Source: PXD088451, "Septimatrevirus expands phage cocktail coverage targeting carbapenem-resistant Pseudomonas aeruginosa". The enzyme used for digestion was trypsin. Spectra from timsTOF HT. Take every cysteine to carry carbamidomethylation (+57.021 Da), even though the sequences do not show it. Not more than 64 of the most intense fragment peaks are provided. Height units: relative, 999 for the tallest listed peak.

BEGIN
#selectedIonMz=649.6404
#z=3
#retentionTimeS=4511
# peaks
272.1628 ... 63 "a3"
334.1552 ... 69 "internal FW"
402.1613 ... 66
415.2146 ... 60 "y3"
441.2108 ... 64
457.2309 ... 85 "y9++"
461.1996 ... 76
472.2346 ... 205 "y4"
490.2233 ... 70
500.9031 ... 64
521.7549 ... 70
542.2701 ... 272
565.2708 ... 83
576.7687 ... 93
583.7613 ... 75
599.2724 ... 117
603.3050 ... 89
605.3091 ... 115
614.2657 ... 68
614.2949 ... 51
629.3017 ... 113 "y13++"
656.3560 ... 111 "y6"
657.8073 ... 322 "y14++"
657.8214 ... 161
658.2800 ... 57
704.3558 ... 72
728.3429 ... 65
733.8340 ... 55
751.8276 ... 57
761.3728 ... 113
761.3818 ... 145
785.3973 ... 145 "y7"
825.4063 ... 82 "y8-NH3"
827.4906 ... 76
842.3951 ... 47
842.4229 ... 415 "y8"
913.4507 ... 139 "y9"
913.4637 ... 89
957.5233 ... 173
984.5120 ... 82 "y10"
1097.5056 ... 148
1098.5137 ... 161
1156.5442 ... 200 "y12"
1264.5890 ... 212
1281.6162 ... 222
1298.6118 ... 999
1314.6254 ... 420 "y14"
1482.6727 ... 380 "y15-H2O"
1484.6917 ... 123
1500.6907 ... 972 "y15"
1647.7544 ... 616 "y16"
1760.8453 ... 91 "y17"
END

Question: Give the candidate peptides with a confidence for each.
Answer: ADLFWGTGDAAGELAGHMK
Reliability: 0.99
Probably co-isolated: TIVRGELGMMVGTLEEGR [z=3] - y4 = 490.2233; y6 = 704.3558; y7 = 761.3818; b9 = 957.5233